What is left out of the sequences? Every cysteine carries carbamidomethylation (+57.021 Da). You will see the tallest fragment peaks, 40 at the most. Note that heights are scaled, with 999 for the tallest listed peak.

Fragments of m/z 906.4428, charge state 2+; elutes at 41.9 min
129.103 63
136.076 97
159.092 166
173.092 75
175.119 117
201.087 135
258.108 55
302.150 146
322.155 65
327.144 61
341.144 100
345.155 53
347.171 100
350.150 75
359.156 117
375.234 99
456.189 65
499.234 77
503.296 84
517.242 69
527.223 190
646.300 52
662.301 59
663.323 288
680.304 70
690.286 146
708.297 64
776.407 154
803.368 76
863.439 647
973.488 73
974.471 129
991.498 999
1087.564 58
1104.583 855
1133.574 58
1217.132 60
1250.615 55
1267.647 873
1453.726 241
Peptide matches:
#1 AEGTWYIQSLCQSLR	0.99
Mods: only the fixed ones
Error: +2.1 ppm
Intensity explained: 90%
Cleavages seen: 12 of 14
Protein: Caspase-8 (CASP8, Q14790)
Stretches of unproven order: A1-E2, S13-L14
Assigned peaks:
mz,ion
136.076,imm(Y)
159.092,imm(W)
173.092,a2
175.119,y1
201.087,b2
258.108,b3
322.155,internal-WY-CO
327.144,internal-GTW-H2O
341.144,b4-H2O
345.155,internal-GTW
350.150,internal-WY
359.156,b4
375.234,y3
503.296,y4
527.223,b5-H2O
646.300,y5-NH3
663.323,y5
680.304,a6
690.286,b6-H2O
708.297,b6
776.407,y6
803.368,b7-H2O
863.439,y7
973.488,y8-H2O
974.471,y8-NH3
991.498,y8
1087.564,y9-NH3
1104.583,y9
1250.615,y10-NH3
1267.647,y10
1453.726,y11

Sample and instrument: Taxon: Homo sapiens. Conditions of this sample: run type: fraction series; strain: MHCC97H; material: cells; health: hepatocellular carcinoma; method: Q Exactive, data-dependent LC-MS/MS; fraction: fraction 13. Fragmentation was carried out by HCD.